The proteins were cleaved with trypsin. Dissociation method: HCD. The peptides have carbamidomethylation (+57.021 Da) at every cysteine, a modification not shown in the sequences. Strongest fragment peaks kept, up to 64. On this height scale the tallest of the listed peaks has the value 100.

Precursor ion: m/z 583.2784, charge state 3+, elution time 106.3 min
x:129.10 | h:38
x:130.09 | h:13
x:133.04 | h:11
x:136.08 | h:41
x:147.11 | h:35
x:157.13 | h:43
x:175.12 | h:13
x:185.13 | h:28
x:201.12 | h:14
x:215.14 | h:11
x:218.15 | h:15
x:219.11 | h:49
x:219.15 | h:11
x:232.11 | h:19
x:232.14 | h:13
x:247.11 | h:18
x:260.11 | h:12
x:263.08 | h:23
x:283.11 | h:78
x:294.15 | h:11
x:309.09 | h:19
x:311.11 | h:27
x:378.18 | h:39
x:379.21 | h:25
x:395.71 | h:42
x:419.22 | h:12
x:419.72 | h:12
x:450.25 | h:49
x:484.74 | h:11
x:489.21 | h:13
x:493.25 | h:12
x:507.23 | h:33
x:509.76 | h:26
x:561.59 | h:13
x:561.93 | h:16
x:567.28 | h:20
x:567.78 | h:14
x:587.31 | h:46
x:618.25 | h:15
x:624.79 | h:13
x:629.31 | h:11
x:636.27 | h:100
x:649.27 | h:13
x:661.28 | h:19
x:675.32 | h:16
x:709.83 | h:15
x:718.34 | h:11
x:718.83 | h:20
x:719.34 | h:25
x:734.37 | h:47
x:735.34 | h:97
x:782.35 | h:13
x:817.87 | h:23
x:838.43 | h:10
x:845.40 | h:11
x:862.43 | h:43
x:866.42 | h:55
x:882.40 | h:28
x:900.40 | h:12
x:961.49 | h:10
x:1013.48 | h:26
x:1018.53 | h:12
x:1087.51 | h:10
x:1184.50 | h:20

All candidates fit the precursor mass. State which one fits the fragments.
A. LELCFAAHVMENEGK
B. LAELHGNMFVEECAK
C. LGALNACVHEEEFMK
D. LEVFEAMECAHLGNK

Final answer: B, LAELHGNMFVEECAK. Matched fragment ions of the b and y series: 2 for A, 14 for B, 2 for C and 2 for D.

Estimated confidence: confident, 99%
Fragment annotation: {"636.27": "y5", "735.34": "y6", "866.42": "b8", "157.13": "a2", "378.18": "y3", "129.10": "y1-H2O", "147.11": "y1", "507.23": "y4", "882.40": "y7", "185.13": "b2", "1013.48": "b9", "817.87": "y14^2", "1184.50": "y10", "661.28": "y11^2", "218.15": "y2", "618.25": "y5-H2O", "201.12": "y2-NH3", "489.21": "y4-H2O", "782.35": "y13^2", "130.09": "y1-NH3", "133.04": "imm C(cam)"}